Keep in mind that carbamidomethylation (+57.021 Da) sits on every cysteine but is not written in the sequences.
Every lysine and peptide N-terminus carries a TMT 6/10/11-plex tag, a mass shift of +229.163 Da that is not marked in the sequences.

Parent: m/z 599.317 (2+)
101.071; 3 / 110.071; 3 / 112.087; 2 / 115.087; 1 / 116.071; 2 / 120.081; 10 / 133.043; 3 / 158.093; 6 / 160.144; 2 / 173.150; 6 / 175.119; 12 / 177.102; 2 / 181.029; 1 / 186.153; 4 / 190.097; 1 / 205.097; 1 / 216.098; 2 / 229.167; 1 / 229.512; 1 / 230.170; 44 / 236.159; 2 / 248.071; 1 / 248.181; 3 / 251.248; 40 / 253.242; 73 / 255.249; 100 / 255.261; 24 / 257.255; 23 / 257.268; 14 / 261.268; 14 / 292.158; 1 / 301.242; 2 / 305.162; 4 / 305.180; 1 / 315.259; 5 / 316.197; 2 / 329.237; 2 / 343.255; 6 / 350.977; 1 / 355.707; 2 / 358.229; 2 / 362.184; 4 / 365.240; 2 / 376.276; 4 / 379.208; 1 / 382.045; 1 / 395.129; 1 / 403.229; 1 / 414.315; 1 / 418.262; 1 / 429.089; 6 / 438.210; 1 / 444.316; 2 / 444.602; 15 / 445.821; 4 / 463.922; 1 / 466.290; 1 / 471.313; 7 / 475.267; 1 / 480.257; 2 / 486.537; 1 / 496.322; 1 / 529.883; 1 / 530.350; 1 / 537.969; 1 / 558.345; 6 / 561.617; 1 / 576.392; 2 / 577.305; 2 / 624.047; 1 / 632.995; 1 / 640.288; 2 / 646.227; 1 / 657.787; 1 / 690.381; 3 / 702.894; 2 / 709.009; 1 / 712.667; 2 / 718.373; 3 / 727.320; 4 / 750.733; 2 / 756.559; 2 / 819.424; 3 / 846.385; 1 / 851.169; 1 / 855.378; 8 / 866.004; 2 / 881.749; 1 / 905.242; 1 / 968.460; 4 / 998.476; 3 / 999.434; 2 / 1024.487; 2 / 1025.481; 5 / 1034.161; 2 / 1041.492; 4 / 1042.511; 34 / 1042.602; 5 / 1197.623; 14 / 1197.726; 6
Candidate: LQSCTGFR
P(correct): 0.80
Alternative assignments: anything else - 0.20
Observed mass: 1196.619 Da
Peak assignments: y1 at 175.119; y3 at 379.208; y4 at 480.257; y5 at 640.288; y6 at 727.320; y7 at 855.378; b1 at 343.255; b2 at 471.313; b3 at 558.345; b4 at 718.373; b5 at 819.424; y1-NH3 at 158.093; y2-NH3 at 305.162; y3-NH3 at 362.184; a1 at 315.259; a3 at 530.350; a4 at 690.381; parent at 1197.623; Imm-Q at 101.071; Imm-R-NH3 at 112.087; Imm-F at 120.081; Imm-C(cam) at 133.043; tag ion at 230.170

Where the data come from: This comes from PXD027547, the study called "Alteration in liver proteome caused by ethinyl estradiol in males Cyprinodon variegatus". The sample originates from Cyprinodon variegatus. The protein sample was treated with trypsin for digestion. Data acquired on LTQ Orbitrap Elite.